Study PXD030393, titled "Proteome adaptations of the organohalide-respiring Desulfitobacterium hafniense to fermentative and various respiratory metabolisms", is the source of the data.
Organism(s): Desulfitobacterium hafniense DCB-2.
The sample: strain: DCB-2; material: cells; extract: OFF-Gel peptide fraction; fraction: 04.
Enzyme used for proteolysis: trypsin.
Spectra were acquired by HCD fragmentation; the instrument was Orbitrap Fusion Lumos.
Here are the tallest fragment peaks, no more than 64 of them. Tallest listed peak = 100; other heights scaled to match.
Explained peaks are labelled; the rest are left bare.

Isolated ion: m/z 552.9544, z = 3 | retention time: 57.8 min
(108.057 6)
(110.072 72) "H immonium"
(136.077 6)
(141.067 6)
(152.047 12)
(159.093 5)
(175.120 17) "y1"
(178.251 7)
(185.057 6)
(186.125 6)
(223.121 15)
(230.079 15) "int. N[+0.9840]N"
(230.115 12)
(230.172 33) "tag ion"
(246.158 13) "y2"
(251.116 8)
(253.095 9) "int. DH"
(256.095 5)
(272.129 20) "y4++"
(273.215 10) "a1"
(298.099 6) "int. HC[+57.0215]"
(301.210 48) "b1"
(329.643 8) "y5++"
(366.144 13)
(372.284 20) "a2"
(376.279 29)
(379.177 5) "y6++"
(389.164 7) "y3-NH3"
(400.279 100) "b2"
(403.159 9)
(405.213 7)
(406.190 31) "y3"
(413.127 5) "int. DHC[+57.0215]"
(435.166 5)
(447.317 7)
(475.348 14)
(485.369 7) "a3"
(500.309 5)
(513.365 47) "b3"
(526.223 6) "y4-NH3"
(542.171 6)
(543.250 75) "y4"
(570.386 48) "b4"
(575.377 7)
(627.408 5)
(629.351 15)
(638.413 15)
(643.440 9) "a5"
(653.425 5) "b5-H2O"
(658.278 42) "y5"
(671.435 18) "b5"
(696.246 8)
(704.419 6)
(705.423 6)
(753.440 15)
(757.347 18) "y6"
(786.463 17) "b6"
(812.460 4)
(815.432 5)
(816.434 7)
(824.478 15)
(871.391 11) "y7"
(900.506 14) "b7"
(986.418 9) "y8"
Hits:
- [+229.1629]-AVIGTN[+0.9840]NVDHC[+57.0215]AR (95%)
PTMs: a TMT 6/10/11-plex tag on the N-terminus, deamidation on N6 and carbamidomethylation on C11
Molecular formula: C65[13C]4H114N21[15N]O23S
Calculated mass: 1655.8252 Da
Precursor error: +9.7 ppm
Bond coverage: 12 of 12
Protein match: Formate dehydrogenase, alpha subunit (Dhaf_1398, B8FNS9)
Position in protein: 339-351
Species: Desulfitobacterium hafniense
Observed mass: 1655.841 Da
Residues whose order the peaks leave open: none